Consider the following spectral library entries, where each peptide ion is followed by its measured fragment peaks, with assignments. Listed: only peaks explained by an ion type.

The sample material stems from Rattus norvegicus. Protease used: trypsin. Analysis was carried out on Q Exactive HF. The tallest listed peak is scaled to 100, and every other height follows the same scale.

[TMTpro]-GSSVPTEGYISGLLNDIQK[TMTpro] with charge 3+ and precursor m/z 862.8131
136.076 33 imm. Y
258.145 5 ISG internal
305.214 5 tag ion
343.161 7 LND internal
385.172 12 PTEG internal
451.320 30 y1
536.300 13 b3
548.235 5 PTEGY internal
562.352 11 y2-NH3
579.379 35 y2
607.373 13 a4
617.358 10 b4-H2O
635.368 100 b4
692.463 17 y3
807.490 15 y4
833.468 10 b6
904.507 6 y5-NH3
921.532 27 y5
944.500 8 b7-H2O
962.512 16 b7
1001.522 7 b8-H2O
1019.533 67 b8
1034.617 15 y6
1154.600 9 a9
1182.595 40 b9
1204.724 5 y8
1291.754 9 y9
1295.680 10 b10
1382.710 5 b11
Match confidence: confident, 99%